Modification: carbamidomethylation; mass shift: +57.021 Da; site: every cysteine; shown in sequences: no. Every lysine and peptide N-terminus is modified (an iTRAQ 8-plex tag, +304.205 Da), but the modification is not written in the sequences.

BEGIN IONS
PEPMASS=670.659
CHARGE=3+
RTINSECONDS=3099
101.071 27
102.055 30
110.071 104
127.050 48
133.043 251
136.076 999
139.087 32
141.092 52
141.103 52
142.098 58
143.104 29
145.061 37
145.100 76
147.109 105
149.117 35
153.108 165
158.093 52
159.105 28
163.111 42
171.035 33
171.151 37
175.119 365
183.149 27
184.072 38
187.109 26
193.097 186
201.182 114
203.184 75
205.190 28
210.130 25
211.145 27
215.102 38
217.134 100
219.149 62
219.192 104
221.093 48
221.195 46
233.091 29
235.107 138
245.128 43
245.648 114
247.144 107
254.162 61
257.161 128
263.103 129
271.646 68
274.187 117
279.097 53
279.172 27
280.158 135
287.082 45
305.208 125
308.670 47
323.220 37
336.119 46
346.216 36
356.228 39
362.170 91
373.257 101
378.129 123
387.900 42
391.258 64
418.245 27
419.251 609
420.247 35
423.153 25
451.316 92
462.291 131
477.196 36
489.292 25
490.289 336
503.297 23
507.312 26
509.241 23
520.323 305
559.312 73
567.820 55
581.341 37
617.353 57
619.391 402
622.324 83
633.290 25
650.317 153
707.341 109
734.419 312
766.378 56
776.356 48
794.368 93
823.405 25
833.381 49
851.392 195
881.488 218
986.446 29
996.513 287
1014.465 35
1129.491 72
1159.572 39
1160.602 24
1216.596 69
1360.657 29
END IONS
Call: NACGSGYDFDVFVVR
Match probability: 99%
Close rivals: none
Modifications: only the fixed ones; Formula: C82[13C]7H132N23[15N]O27S; Calculated monoisotopic mass: 2008.9620 Da; Share of listed intensity explained: 72%; Cleavages seen: 14 of 14; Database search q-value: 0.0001; From protein: NADH dehydrogenase [ubiquinone] flavoprotein 1, mitochondrial (NDUFV1, A0A8C2RPN0); Precursor neutral mass: 2008.955 Da; Stretches of unproven order: none
Peak annotations: 127.050 internal GS-H2O, 133.043 C(cam) immonium, 136.076 Y immonium, 145.061 internal GS, 158.093 y1-NH3, 175.119 y1, 187.109 internal DV-CO, 193.097 internal GY-CO, 215.102 internal DV, 219.149 internal VF-CO, 221.093 internal GY, 235.107 internal DF-CO, 247.144 internal VF, 257.161 y2-NH3, 263.103 internal DF, 274.187 y2, 279.097 internal YD, 336.119 internal GYD, 356.228 y3-NH3, 362.170 internal FDV, 373.257 y3, 378.129 internal DFD, 391.258 a1, 419.251 b1, 423.153 internal SGYD, 462.291 a2, 477.196 internal DFDV, 490.289 b2, 503.297 y4-NH3, 509.241 internal FDVF, 520.323 y4, 619.391 y5, 622.324 a3, 633.290 b3-NH3, 650.317 b3, 707.341 b4, 734.419 y6, 766.378 a5, 776.356 b5-H2O, 794.368 b5, 823.405 a6, 833.381 b6-H2O, 851.392 b6, 881.488 y7, 996.513 y8, 1014.465 b7, 1129.491 b8, 1159.572 y9, 1216.596 y10, 1360.657 y12

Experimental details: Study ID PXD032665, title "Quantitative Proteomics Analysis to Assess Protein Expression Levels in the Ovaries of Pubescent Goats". Sample source (organism): Capra hircus. The sample: strain: Anhui white goat; material: ovary; itraq mix: prepubertal and pubertal ovaries. The peptides result from digestion with trypsin. Spectra from Q Exactive HF.